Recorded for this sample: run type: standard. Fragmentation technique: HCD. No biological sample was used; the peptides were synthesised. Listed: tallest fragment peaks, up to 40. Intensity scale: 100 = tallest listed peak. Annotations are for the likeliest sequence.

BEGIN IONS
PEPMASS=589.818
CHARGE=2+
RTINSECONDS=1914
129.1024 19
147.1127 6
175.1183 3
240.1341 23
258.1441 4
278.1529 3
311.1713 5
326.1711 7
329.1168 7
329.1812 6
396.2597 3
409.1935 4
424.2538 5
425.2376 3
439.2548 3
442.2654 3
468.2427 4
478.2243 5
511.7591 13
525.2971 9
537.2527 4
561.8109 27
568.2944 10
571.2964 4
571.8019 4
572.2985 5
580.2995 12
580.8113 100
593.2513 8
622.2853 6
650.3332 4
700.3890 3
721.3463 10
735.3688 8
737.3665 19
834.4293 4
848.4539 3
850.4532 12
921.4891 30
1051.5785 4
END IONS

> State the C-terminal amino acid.
Lysine, symbol K.

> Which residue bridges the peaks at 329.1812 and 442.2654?
Observed difference: 113.0842. Matching residue: leucine or isoleucine (L/I). Residue mass: 113.0841.

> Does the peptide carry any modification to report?
Modifications to report: none.

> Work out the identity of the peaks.
y1-H2O	129.1024
y1	147.1127
b2-H2O	240.1341
b2	258.1441
y2	278.1529
b3-H2O	311.1713
b3	329.1812
y3	409.1935
b4-H2O	424.2538
b4-NH3	425.2376
b4	442.2654
y9^2	525.2971
y4	537.2527
precursor-H2O^2	580.8113
y5	650.3332
y6	737.3665
y7	850.4532
y8	921.4891

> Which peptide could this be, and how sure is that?
* EKALSLQMMK	firm, 99%

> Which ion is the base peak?
m/z 580.8113 = precursor-H2O^2; the whole peptide after loss of water.

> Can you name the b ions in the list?
b2, b3 and b4.

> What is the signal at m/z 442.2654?
The peak at m/z 442.2654 comes from b4, that is, the first 4 residues (EKAL), charge 1+.